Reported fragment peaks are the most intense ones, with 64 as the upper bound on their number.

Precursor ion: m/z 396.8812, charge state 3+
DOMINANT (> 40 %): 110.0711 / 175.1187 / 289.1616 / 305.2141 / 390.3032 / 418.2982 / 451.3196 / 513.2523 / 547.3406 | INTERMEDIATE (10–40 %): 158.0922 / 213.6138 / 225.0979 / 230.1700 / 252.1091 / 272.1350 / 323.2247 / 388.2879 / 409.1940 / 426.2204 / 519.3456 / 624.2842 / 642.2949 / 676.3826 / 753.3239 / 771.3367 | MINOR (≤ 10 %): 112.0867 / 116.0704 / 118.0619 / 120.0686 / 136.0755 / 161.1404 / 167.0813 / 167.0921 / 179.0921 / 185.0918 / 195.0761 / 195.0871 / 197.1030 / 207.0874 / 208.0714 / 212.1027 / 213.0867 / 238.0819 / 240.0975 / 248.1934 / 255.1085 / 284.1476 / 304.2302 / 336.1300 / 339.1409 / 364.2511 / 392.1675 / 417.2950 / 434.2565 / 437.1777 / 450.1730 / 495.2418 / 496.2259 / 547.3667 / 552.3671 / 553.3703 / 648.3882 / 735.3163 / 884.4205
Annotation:
mz,ion
110.0711,imm. H
112.0867,imm. R-NH3
158.0922,y1-NH3
175.1187,y1
197.1030,internal SH-CO
207.0874,internal SH-H2O
213.6138,y3²⁺
225.0979,internal SH
252.1091,internal HN
272.1350,y2-NH3
289.1616,y2
305.2141,cleaved tag
339.1409,internal SHN
390.3032,a1
409.1940,y3-NH3
418.2982,b1
426.2204,y3
495.2418,y4-H2O
496.2259,y4-NH3
513.2523,y4
519.3456,a2
547.3406,b2
624.2842,y5-H2O
642.2949,y5
648.3882,a3
676.3826,b3
753.3239,y6-H2O
771.3367,y6
Best match: [TMTpro]-LEESHNR
Conf.: 99%
Modifications: a TMTpro tag on the N-terminus
Chemical formula: C43[13C]7H82N14[15N]2O17
Mass error: -0.1 ppm
Backbone bonds with an ion: 6 of 6
Protein match: Cell cycle and apoptosis regulator protein 2 (Ccar2, Q8VDP4)
Residues: 839-845
Taxon: Mus musculus
Stretches of unproven order: none

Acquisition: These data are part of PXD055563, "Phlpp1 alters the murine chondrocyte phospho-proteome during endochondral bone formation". organism=Mus musculus. Recorded for this sample: material: chondrocytes; extract: total protein (unenriched); fraction: 03. Cleavage enzyme: trypsin. Spectra were acquired on Orbitrap Fusion Lumos.